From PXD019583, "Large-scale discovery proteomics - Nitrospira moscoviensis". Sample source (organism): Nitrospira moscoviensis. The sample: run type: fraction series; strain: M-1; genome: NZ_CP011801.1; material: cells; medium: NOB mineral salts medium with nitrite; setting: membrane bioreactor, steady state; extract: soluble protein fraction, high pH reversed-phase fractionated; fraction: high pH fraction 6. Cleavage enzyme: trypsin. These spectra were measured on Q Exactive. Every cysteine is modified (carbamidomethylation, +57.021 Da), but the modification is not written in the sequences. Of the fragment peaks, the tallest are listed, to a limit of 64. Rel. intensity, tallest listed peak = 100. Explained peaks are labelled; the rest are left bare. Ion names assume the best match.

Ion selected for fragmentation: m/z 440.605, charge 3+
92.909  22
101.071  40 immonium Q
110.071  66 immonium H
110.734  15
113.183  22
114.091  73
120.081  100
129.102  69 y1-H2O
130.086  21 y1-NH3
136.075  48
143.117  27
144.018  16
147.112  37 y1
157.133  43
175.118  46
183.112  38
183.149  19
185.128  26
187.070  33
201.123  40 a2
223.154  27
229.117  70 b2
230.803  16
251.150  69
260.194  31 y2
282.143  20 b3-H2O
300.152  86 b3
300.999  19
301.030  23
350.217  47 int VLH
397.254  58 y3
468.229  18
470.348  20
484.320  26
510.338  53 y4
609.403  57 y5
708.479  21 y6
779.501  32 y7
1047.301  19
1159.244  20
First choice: LDALQAVVLHIK, probability 99%
Calculated mass: 1318.7973 Da
Backbone bonds with an ion: 9 of 11
Taxon: Nitrospira moscoviensis
Order not shown by the fragments: L1-D2, L4-Q5